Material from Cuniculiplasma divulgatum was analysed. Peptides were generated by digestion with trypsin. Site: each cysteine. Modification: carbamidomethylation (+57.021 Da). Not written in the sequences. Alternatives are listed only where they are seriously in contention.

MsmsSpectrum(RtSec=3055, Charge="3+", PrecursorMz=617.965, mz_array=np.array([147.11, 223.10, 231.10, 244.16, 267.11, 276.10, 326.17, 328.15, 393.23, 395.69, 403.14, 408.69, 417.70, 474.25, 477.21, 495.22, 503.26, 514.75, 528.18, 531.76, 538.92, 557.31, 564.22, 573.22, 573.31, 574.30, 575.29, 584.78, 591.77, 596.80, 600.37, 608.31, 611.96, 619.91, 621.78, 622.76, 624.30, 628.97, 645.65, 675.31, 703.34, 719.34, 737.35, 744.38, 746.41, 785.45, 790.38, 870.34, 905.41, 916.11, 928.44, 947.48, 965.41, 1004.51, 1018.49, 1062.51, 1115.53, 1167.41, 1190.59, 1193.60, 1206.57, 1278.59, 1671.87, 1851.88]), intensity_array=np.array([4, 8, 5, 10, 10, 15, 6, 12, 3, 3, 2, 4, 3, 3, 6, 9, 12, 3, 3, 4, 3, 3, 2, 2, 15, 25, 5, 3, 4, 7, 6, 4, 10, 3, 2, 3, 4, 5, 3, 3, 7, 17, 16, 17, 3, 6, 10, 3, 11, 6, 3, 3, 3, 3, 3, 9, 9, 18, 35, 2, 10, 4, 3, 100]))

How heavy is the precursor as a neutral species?
The expression (m/z − 1.00728) × 3 evaluates to 1850.873 Da.

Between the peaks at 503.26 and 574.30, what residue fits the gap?
Peak-to-peak difference 71.04; matches alanine (A), residue mass 71.04.

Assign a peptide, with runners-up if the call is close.
  EEVHIEPLDSEAVCPK: 99%

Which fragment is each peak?
231.10 → a2
244.16 → y2
395.69 → y7^2
403.14 → int(DSEA)
408.69 → b7-H2O^2
417.70 → b7^2
474.25 → b8^2
477.21 → b4-H2O
495.22 → b4
503.26 → y4
531.76 → b9^2
574.30 → y5
608.31 → b5
611.96 → precursor-H2O^3
675.31 → b12^2
703.34 → y6
719.34 → b6-H2O
737.35 → b6
790.38 → y7
905.41 → y8
947.48 → b8
1018.49 → y9
1062.51 → b9
1115.53 → y10
1278.59 → b11
1851.88 → precursor

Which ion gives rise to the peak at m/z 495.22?
What appears at m/z 495.22 is b4, namely the first 4 residues (EEVH), charge 1+.

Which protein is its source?
Transcription factor S (CPM_0328, A0A1N5SU68), residues 50 to 65.